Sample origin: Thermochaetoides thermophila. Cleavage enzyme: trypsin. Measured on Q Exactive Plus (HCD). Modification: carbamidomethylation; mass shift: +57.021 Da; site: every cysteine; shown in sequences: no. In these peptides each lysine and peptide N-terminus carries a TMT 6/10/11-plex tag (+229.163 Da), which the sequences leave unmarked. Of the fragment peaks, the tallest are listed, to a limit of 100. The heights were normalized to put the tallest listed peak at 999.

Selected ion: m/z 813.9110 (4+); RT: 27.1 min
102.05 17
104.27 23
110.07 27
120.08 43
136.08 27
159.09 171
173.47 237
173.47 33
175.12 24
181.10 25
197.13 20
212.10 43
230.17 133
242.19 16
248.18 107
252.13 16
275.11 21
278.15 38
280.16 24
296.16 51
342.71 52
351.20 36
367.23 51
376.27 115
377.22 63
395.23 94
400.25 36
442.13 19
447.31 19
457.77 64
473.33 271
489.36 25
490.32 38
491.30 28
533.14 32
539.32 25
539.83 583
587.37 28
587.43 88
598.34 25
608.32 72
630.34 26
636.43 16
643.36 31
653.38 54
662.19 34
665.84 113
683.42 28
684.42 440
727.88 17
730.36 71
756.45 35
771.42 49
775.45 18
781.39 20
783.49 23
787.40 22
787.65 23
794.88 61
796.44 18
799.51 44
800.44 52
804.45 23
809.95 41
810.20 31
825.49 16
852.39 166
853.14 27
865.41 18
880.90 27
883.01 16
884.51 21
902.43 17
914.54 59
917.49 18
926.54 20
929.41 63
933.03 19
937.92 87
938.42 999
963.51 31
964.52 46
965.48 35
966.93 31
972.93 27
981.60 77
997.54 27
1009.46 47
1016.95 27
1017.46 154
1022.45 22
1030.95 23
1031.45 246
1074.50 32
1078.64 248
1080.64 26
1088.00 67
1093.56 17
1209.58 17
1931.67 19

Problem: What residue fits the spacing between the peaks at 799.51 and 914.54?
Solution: Observed 115.03, residue mass 115.03, matched to aspartate (D).

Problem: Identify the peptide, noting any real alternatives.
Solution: KPDDWDDEEDGDWIPPTVPNPK
Confidence: 0.99
Other contenders: -

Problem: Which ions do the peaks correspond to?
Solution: Imm-E (102.05), Imm-W (159.09), int(VP) (197.13), int(PN) (212.10), tag ion (230.17), int(PPT-H2O) (278.15), int(PPT) (296.16), y4 2+ (342.71), y1 (376.27), int(PPTV) (395.23), b3 2+ (400.25), b4 2+ (457.77), y2 (473.33), y7 2+ (491.30), y8 2+ (539.83), y3 (587.37), b1 (587.43), b6 2+ (608.32), b7 2+ (665.84), y4 (684.42), b8 2+ (730.36), y5 (783.49), b9 2+ (794.88), b3 (799.51), b10 2+ (852.39), b11 2+ (880.90), b4 (914.54), b12-H2O 2+ (929.41), b12 2+ (938.42), y7 (981.60), b13-H2O 2+ (1022.45), b13 2+ (1031.45), y8 (1078.64), b14 2+ (1088.00)

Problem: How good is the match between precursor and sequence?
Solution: The calculated m/z comes out at 813.9131, for an error of -2.5 ppm.

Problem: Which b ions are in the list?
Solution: b1, b3, b4, b6, b7, b8, b9, b10, b11, b12, b13 and b14.

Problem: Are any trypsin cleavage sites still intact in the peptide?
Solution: None present.